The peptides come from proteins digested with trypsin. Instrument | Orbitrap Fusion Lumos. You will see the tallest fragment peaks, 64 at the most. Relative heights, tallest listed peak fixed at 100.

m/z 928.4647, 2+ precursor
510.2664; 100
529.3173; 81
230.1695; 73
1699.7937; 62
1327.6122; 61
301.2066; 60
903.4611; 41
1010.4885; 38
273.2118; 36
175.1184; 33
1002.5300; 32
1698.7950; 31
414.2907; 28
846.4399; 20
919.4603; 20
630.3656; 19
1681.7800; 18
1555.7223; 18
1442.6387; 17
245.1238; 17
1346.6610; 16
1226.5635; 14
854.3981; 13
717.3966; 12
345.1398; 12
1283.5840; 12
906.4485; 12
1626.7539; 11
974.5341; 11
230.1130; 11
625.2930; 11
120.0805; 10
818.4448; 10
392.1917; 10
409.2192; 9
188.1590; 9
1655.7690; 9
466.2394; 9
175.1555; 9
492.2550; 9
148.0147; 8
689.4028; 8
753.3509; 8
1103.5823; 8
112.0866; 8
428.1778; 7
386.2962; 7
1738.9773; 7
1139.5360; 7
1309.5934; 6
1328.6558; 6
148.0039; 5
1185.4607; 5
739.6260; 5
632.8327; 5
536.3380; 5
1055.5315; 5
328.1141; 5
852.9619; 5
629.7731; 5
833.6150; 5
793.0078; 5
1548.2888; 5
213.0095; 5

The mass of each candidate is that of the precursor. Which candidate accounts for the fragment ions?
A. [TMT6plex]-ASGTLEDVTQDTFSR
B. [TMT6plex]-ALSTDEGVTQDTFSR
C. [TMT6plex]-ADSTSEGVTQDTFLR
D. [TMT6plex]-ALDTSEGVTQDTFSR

Answer: D
b and y ions that find a matching peak: 13 for A, 19 for B, 4 for C and 22 for D.

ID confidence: near certain
Peak identities: 112.0866 = Imm-R-NH3, 120.0805 = Imm-F, 175.1184 = y1, 230.1130 = int TQ, 230.1695 = whole tag, 245.1238 = y2-NH3, 273.2118 = a1, 301.2066 = b1, 345.1398 = int TQD, 386.2962 = a2, 392.1917 = y3-NH3, 409.2192 = y3, 414.2907 = b2, 492.2550 = y4-H2O, 510.2664 = y4, 529.3173 = b3, 625.2930 = y5, 630.3656 = b4, 689.4028 = a5, 717.3966 = b5, 753.3509 = y6, 818.4448 = a6, 846.4399 = b6, 854.3981 = y7, 903.4611 = b7, 919.4603 = prec-H2O²⁺, 974.5341 = a8, 1002.5300 = b8, 1010.4885 = y9, 1103.5823 = b9, 1139.5360 = y10, 1226.5635 = y11, 1309.5934 = y12-H2O, 1327.6122 = y12, 1328.6558 = b11-H2O, 1346.6610 = b11, 1442.6387 = y13, 1555.7223 = y14